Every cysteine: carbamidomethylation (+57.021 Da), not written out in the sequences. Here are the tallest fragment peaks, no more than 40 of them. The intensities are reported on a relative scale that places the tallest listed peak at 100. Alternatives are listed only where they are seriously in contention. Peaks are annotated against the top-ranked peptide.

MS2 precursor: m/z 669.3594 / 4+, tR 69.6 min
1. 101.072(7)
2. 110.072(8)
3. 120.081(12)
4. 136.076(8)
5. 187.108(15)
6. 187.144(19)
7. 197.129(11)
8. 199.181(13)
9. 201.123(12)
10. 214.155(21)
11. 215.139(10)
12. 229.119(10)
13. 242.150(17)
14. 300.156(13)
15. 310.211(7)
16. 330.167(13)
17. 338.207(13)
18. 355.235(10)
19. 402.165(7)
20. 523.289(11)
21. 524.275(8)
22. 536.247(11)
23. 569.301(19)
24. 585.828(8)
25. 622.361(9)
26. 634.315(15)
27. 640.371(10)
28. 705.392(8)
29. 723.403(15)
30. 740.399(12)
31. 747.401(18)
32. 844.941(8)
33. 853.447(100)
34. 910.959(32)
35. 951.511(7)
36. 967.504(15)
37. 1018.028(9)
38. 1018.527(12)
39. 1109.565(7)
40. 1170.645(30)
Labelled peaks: y5 at 634.315 | y6 +L at 747.401 | y10 at 1170.645 | y10 2+ at 585.828 | y13 2+ +TAH at 740.399 | y15 2+ +PE at 853.447 | y15 3+ at 569.301 | y16 2+ +D at 910.959 | y17 2+ +L at 967.504 | y18 2+ +T at 1018.028 | b2 +QL at 242.150 | b3 +I at 355.235 | b6 +ADV at 640.371 | y15-NH3 2+ at 844.941 | b3-NH3 at 338.207 | b5-H2O at 523.289 | b5-NH3 at 524.275 | b6-H2O at 622.361 | b7-H2O at 723.403 | b9-H2O at 951.511 | a1 at 101.072 | a2 at 214.155 | internal TL-CO at 187.144 | internal TL-H2O at 197.129 | internal VT at 201.123 | internal TL at 215.139 | internal LD at 229.119 | internal IAD at 300.156 | internal TLD at 330.167 | internal PETAH at 536.247 | Imm-H at 110.072 | y18 2+ isotope at 1018.527
What it could be:
1. QLIADVTLDPETAHPNLVLSEDRK (confidence 90%)
PTMs: none; Molecular formula: C116H192N32O40; Cleavages seen: 10 of 23; From protein: E3 ubiquitin-protein ligase TRIM39 (TRIM39, Q9HCM9); Residues: 334-357; Species: Homo sapiens; Order taken from the database: Q1-L2, A4-V6, P10-E11, T12-H14, P15-V18, S20-K24

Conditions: The sample was prepared from Homo sapiens. Recorded for this sample: extract: whole proteome; method: triplex SILAC (light/medium/heavy), basic reversed-phase fractionation, Q Exactive; silac mix: light DMSO, medium lenalidomide 1 uM, heavy lenalidomide 10 uM; fraction: 06. Cleavage enzyme: trypsin. Fragmentation was done with HCD.